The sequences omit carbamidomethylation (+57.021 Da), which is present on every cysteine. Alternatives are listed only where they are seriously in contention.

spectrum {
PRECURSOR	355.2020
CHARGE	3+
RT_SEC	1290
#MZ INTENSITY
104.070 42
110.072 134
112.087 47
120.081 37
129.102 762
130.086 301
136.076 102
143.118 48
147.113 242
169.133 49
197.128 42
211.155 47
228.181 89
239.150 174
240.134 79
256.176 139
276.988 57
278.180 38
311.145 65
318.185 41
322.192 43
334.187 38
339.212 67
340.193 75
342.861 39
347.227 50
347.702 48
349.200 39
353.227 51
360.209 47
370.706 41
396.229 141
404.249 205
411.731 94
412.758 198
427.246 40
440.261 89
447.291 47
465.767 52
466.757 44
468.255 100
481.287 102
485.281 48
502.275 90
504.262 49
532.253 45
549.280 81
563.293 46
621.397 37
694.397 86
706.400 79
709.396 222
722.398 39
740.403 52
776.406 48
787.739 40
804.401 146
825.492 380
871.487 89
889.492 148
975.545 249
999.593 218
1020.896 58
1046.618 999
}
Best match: RVM[Oxidation]EKGSLK
Certainty: 0.99
Modifications: oxidation on M3 | Explained intensity: 35% | Cleavages seen: 6 of 8 | Taxon: Homo sapiens
Fragment assignments: 147.11 = y1, 347.23 = y3, 404.25 = y4, 256.18 = b2, 532.25 = b4, 804.40 = b7, 129.10 = y1-H2O, 130.09 = y1-NH3, 322.19 = y6-H2O++, 239.15 = b2-NH3, 120.08 = b2-NH3++, 339.21 = b3-CH4SO, 468.26 = b4-CH4SO, 740.40 = b7-CH4SO, 228.18 = a2, 504.26 = a4, 776.41 = a7, 349.20 = precursor-H2O+++, 112.09 = immonium R-NH3

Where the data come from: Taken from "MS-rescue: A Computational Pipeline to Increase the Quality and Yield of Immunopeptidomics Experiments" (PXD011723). The origin of the sample is Homo sapiens. The workflow contained no protease digestion step. Data were collected on Orbitrap Fusion Lumos.